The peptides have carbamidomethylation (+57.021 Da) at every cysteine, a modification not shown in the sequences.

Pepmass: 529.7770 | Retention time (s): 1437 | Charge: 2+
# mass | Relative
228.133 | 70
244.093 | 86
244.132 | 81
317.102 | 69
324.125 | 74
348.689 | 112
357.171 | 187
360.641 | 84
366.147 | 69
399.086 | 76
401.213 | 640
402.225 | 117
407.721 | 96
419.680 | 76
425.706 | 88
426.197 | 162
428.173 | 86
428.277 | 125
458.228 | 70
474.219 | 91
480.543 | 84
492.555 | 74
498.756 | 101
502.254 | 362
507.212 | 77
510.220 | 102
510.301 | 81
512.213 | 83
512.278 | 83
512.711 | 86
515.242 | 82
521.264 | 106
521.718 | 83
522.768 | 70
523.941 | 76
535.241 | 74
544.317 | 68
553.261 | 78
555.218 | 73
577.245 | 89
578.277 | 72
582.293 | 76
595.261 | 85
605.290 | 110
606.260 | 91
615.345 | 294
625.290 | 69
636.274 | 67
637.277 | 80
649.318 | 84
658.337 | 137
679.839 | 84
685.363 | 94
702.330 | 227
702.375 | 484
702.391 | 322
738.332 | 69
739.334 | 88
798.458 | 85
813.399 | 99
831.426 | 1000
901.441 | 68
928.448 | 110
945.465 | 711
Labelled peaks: y3 +PER (401.213), y4 +T (502.254), y5 +L (615.345), y6 +S (702.375), y7 +E (831.426), y8 +N (945.465), b2 +LN (228.133), b3 +E (357.171), b6 +SLT (658.337), y7-H2O (813.399), b4-H2O (426.197), precursor-NH3++ (521.264), NE internal (244.093)
Shortlist: {"LNESLTPER": "99%"}
PTMs: none
Chemical formula: C44H75N13O17
Theoretical neutral mass: 1057.5404 Da
Precursor error: -0.9 ppm
Matched intensity: 48%
Backbone bonds with an ion: 6 of 8
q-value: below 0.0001
Neutral mass: 1057.539 Da
Order not shown by the fragments: P7-R9

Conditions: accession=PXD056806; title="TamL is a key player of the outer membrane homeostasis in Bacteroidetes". Species sampled: Flavobacterium johnsoniae. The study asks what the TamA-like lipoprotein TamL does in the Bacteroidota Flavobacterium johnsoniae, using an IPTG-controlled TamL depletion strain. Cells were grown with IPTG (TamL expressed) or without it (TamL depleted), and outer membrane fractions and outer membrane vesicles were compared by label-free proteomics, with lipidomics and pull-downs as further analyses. Peptides were produced with trypsin as the protease. Note that the instrument was timsTOF Pro.